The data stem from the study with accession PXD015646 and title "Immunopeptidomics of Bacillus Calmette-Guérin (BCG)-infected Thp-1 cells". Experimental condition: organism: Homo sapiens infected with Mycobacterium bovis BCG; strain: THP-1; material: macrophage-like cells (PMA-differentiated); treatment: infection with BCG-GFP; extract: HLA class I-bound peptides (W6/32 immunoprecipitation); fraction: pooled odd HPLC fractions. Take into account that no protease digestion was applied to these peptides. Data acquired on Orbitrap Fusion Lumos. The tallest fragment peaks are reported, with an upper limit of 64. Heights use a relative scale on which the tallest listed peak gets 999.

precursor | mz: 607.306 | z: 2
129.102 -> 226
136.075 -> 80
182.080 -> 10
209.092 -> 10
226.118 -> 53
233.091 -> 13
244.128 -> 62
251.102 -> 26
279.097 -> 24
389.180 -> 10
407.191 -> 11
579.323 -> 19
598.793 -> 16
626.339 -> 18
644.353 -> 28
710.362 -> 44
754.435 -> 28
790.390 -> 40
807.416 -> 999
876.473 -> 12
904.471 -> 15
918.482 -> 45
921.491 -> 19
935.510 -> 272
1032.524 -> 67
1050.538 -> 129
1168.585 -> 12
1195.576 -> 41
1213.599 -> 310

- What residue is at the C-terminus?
  Tyrosine, symbol Y.

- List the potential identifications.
  YDKPMRIQY - 0.99

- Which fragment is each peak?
  807.42 -> y6 | 1213.60 -> parent | 935.51 -> y7 | 1050.54 -> y8 | 136.08 -> Y immonium | 1032.52 -> b8 | 244.13 -> int DK | 918.48 -> y7-NH3 | 710.36 -> y5 | 790.39 -> y6-NH3 | 251.10 -> a2 | 279.10 -> b2 | 579.32 -> y4 | 626.34 -> int PMRIQ | 598.79 -> parent-NH3²⁺ | 904.47 -> b7 | 876.47 -> a7 | 407.19 -> b3 | 182.08 -> y1 | 389.18 -> b3-H2O